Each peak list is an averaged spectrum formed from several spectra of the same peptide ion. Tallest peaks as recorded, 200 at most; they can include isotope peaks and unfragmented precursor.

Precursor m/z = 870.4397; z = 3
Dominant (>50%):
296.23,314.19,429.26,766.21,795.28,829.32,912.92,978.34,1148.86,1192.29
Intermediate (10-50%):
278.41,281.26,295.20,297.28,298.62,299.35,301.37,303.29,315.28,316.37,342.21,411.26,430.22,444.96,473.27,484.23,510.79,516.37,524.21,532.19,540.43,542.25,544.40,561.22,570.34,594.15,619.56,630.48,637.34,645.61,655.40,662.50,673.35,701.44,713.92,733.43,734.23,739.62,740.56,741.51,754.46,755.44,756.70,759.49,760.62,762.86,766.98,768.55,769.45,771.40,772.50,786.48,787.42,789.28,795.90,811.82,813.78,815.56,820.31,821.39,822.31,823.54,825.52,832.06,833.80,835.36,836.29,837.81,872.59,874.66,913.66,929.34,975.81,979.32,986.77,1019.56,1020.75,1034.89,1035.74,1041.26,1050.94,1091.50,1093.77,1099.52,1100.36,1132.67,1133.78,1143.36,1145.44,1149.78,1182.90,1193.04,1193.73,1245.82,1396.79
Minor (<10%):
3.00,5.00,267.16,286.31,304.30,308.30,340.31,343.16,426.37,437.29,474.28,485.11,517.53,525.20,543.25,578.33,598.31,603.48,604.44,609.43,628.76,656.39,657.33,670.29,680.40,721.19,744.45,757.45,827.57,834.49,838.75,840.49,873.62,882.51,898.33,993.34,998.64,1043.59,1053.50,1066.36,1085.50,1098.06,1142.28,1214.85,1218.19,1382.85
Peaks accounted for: 303.29 (y2+ +KR), 516.37 (y4+ +NV), 630.48 (y5+ +N), 759.49 (y6+ +E), 872.59 (y7+ +L), 1019.56 (y8+ +F), 1132.67 (y9+ +L), 1245.82 (y10+ +I), 912.92 (y15++), 978.34 (y16++ +M), 1035.74 (y17++ +D), 1100.36 (y18++ +E), 1148.86 (y19++ +P), 766.21 (y19+++), 1192.29 (y20++ +S), 795.28 (y20+++), 314.19 (b3+ +LIS), 411.26 (b4+ +P), 540.43 (b5+ +E), 655.40 (b6+ +D), 786.48 (b7+ +M), 739.62 (b13++), 795.90 (b14++ +L), 1218.19 (b21++), 741.51 (y6-H2O+), 296.23 (b3-H2O+), 637.34 (b6-H2O+), 998.64 (b18-H3PO4++), 286.31 (a3+), 760.62 (y6+ isotope), 787.42 (b7+ isotope), 873.62 (y7+ isotope), 1020.75 (y8+ isotope)
ID: LISPEDMPSNS[+79.9663]IILFLENNVKR (confidence 80%) or LISPEDMPS[+79.9663]NSIILFLENNVKR (confidence 15%)
The fragments leave the site open.

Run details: Material from Plasmodium falciparum was analysed. Fragmentation was done with CID. Fragment tolerance: 0.5 m/z.